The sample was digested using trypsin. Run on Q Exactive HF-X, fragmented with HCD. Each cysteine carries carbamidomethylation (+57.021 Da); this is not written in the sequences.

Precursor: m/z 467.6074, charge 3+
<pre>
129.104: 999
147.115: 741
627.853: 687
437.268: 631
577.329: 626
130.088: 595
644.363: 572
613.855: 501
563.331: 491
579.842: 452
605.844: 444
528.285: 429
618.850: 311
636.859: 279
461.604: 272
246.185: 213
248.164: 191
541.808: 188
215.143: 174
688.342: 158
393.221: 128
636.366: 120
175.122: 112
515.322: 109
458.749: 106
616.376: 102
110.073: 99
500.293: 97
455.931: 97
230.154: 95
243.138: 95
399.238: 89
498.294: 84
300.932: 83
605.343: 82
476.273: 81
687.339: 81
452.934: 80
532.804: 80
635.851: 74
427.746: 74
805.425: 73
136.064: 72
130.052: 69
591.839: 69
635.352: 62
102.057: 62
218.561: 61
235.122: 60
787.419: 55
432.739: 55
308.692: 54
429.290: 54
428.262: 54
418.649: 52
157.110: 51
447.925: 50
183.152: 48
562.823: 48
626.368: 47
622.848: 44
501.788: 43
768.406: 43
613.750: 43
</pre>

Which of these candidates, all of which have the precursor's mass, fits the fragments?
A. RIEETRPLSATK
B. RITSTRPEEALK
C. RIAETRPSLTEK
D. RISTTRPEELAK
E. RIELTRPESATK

A

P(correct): 99%
What each peak is:
102.057	E immonium
129.104	y1-H2O+
130.088	y1-NH3+
147.115	y1+
215.143	int(IE-CO)
230.154	y2-H2O+
243.138	int(IE)
248.164	y2+
308.692	y6++
393.221	b6++
399.238	b3+
428.262	y8-H2O++
432.739	b7-H2O++
437.268	y8++
461.604	parent-H2O+++
498.294	b8++
500.293	a4+
501.788	y9++
528.285	b4+
532.804	b9-H2O++
541.808	b9++
577.329	b10++
613.855	y11-H2O++
616.376	y6+
618.850	b11-H2O++
622.848	y11++
627.853	b11++
768.406	b6-NH3+